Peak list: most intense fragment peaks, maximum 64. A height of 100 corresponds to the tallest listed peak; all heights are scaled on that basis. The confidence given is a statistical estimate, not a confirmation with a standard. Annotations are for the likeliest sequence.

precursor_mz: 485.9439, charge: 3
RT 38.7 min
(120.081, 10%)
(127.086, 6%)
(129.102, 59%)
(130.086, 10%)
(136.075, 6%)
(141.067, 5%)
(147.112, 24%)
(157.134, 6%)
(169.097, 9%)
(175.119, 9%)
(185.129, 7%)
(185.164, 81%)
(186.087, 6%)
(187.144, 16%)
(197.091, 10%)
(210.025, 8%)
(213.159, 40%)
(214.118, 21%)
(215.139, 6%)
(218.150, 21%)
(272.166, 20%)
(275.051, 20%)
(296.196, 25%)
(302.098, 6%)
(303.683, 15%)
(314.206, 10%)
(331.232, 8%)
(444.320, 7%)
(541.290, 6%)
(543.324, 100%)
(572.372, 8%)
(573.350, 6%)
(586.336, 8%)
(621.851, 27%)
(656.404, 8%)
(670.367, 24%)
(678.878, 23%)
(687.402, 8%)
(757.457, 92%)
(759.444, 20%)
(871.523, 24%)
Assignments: y1-H2O 129.102 | y1-NH3 130.086 | y1 147.112 | b2-NH3 197.091 | b2 214.118 | y2 218.150 | y3-NH3 314.206 | y3 331.232 | y4 444.320 | y5 572.372 | y11++ 586.336 | y12++ 621.851 | y6-NH3 670.367 | y13++ 678.878 | y6 687.402 | y8 871.523
Possible identities:
#1 VNAGDKLADQLLAK (secure)
Calculated monoisotopic mass: 1454.8093 Da
Bonds covered: 10 of 13
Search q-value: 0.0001

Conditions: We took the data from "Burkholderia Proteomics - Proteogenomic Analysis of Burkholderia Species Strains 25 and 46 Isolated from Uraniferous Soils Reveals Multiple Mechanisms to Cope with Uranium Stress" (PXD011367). The specimen is from Burkholderia sp. H5.7(2011). The protease here was trypsin. Measurements were performed with Q Exactive as the instrument.